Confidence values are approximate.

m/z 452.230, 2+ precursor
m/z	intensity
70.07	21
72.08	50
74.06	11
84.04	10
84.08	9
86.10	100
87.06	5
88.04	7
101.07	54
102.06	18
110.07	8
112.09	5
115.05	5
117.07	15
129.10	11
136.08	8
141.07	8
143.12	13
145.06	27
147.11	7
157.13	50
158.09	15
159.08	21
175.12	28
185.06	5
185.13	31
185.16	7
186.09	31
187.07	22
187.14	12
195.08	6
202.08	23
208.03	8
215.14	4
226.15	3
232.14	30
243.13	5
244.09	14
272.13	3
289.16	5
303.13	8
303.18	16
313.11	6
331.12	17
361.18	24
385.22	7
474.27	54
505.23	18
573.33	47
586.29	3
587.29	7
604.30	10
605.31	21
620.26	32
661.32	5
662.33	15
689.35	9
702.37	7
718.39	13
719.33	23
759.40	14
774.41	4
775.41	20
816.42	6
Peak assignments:
| m/z | ion |
|---|---|
| 86.10 | Imm-L/I |
| 474.27 | y_4 |
| 72.08 | Imm-V |
| 573.33 | y_5 |
| 232.14 | y_2 |
| 175.12 | y_1 |
| 145.06 | b_2 |
| 361.18 | y_3 |
| 202.08 | b_3 |
| 187.07 | internal GE |
| 159.08 | internal GE-28 |
| 102.06 | Imm-E |
| 331.12 | b_4 |
| 158.09 | y_1-17 |
| 117.07 | a_2 |
| 244.09 | internal GGE |
| 759.40 | y_7 |
| 84.04 | Imm-E-18 |
| 303.13 | a_4 |
| 702.37 | y_6 |
| 816.42 | y_8 |
| 313.11 | b_4-18 |
| 115.05 | internal GG |
| 112.09 | Imm-R-17 |
| 243.13 | internal LE |
| 87.06 | internal GG-28 |
| 215.14 | internal LE-28 |
Possible identities: {"SGGEVLEGR": 0.99}
Chemical formula: C36H62N12O15; Share of listed intensity explained: 53%; Backbone bonds with an ion: 8 of 8; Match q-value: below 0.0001; Source protein: Peptidyl-tRNA hydrolase (pth, A0A9R0UDG9); Taxon: Amycolatopsis mediterranei; Observed mass: 902.445 Da

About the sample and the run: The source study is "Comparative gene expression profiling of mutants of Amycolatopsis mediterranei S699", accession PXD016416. Source organism: Amycolatopsis mediterranei S699. Sample details: material: cells. The digestion used trypsin. Instrument of acquisition: Q Exactive.